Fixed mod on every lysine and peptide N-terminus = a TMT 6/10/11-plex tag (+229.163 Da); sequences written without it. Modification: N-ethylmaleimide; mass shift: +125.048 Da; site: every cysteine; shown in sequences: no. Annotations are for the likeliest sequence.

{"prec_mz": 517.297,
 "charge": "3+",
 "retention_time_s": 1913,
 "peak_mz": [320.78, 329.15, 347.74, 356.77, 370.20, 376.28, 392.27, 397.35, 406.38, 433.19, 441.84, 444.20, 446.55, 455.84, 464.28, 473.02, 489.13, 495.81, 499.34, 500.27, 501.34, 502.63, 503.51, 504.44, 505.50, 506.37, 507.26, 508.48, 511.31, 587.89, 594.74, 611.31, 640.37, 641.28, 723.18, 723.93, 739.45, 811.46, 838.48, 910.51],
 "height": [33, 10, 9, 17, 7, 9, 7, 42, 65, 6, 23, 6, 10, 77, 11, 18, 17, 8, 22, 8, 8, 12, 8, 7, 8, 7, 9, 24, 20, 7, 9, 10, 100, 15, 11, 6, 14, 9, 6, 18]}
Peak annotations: 329.15 y3+; 444.20 y4+; 640.37 y6+; 320.78 y6++; 739.45 y7+; 370.20 y7++; 838.48 y8+; 464.28 b2+; 356.77 b4++; 811.46 b5+; 406.38 b5++; 910.51 b6+; 455.84 b6++; 611.31 b3+ or b9++; 511.31 precursor-H2O+++; 641.28 y6+ iso1
Sequences that fit:
  PHFTVVPVDGPR [99%]
Matched intensity: 59%
Bond coverage: 6 of 11
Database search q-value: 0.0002
Precursor neutral mass: 1548.869 Da
Stretches of unproven order: P1-H2, F3-T4, P7-V8, G10-R12

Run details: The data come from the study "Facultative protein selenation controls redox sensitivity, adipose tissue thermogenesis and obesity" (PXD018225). The sample analysed here came from Mus musculus. Proteins were digested with trypsin. Precursors were fragmented using CID; instrument: LTQ Orbitrap Velos. Fragment m/z values are accurate only to about 0.5.